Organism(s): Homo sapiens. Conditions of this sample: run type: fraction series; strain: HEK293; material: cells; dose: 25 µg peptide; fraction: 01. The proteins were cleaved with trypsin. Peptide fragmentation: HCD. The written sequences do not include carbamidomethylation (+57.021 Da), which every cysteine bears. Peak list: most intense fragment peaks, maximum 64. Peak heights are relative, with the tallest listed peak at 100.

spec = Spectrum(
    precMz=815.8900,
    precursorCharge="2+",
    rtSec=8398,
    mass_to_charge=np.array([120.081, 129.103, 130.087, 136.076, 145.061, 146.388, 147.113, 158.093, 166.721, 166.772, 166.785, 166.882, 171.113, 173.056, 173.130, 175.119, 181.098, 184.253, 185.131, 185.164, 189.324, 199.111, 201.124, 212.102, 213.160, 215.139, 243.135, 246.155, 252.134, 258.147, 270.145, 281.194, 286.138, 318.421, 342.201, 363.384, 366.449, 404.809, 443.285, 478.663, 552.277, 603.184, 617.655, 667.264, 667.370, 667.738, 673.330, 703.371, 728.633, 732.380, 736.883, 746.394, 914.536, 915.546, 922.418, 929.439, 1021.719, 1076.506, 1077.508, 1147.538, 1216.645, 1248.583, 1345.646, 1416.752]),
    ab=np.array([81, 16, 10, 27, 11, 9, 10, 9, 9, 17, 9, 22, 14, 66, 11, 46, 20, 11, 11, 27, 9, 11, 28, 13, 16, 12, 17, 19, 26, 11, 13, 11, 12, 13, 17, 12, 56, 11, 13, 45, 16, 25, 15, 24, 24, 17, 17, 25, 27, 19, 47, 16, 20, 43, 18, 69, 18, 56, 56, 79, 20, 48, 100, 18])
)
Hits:
1. (+43.01)-ELPTAFDYVEFTR: 0.99
PTMs: carbamylation on the N-terminus
Calculated monoisotopic mass: 1629.7675 Da
Error: -1.3 ppm
Matched intensity: 46%
Bonds covered: 8 of 12
Observed mass: 1629.765 Da
Annotation: 120.081 [Imm-F], 136.076 [Imm-Y], 145.061 [a1], 158.093 [y1-17], 173.056 [b1], 175.119 [y1], 252.134 [int PTA-18], 258.147 [a2], 270.145 [int PTA], 286.138 [b2], 552.277 [y4], 673.330 [y11^2], 929.439 [y7], 1076.506 [y8], 1077.508 [y8 iso1], 1147.538 [y9], 1248.583 [y10], 1345.646 [y11]